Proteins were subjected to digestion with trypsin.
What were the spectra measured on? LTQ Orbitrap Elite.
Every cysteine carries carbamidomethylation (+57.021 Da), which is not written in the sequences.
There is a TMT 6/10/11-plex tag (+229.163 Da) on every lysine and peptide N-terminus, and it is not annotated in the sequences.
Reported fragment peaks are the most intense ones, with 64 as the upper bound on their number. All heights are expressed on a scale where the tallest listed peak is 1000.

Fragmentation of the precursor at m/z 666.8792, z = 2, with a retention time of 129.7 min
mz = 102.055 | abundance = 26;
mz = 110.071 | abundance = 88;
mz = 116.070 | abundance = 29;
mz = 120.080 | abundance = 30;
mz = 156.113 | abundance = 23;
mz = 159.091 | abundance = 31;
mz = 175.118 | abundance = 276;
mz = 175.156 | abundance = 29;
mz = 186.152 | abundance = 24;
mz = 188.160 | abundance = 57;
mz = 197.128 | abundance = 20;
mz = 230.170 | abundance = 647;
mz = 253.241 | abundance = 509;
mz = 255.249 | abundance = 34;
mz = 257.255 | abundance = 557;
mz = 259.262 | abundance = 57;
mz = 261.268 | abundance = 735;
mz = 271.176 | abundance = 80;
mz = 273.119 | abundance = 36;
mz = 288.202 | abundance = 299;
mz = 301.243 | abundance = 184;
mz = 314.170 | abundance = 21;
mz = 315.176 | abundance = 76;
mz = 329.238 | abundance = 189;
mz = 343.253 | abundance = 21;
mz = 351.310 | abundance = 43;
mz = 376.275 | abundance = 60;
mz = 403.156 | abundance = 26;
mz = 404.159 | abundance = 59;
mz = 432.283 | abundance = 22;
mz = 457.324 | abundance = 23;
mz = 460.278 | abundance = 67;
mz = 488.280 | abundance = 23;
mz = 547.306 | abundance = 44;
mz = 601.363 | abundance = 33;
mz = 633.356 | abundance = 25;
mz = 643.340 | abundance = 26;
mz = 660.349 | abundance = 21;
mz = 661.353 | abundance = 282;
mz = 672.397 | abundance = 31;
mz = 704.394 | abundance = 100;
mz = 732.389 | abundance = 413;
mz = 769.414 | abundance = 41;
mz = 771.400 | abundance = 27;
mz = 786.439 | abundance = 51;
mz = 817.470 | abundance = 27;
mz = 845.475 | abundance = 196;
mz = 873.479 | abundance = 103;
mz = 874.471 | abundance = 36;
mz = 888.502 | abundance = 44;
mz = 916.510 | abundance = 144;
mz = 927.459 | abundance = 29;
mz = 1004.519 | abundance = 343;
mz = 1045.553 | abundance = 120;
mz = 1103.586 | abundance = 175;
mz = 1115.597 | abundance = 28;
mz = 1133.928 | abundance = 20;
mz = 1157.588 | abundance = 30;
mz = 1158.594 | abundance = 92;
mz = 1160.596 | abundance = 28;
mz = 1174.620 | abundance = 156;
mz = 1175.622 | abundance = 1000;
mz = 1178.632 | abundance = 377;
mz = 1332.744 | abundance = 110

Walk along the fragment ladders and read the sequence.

The precursor ion at m/z 666.8792 carries charge 2+, so its neutral mass is 1331.744 Da.

In the y series, reading runs from the C-terminus and begins at water plus a proton (19.018):
y1 175.118: +156.100 = R
y2 288.202: +113.084 = L/I
y4 488.280: +200.078 = a gap that could be A + E
y5 601.363: +113.083 = L/I
y6 672.397: +71.034 = A
y7 786.439: +114.042 = N
y8 873.479: +87.040 = S
y9 1004.519: +131.040 = M
End of the y ladder to MH+: 328.23 = V with the terminal +229.16

b-ion series, N-terminus onward, starting at 1.007 (a proton):
b1 329.238: +328.231 = V with the terminal +229.16
b2 460.278: +131.040 = M
b3 547.306: +87.028 = S
b4 661.353: +114.047 = N
b5 732.389: +71.036 = A
b6 845.475: +113.086 = L/I
b7 916.510: +71.035 = A
b8 1045.553: +129.043 = E
How far from the last b ion to MH+ minus water? 269.19 = a gap that could be L/I + R

Peptide: VMSNALAELR | calculated mass: 1331.743 Da. Caveat: nothing in these steps tells L from I.

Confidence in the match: near certain
Peak annotations:
m/z 175.118: y1
m/z 288.202: y2
m/z 488.280: y4
m/z 601.363: y5
m/z 672.397: y6
m/z 786.439: y7
m/z 873.479: y8
m/z 1004.519: y9
m/z 329.238: b1
m/z 460.278: b2
m/z 547.306: b3
m/z 661.353: b4
m/z 732.389: b5
m/z 845.475: b6
m/z 916.510: b7
m/z 1045.553: b8
m/z 271.176: y2-NH3
m/z 769.414: y7-NH3
m/z 643.340: b4-H2O
m/z 301.243: a1
m/z 432.283: a2
m/z 633.356: a4
m/z 704.394: a5
m/z 1332.744: prec
m/z 273.119: internal-SNA
m/z 314.170: internal-LAE
m/z 404.159: internal-MSNA
m/z 102.055: immonium E
m/z 230.170: intact tag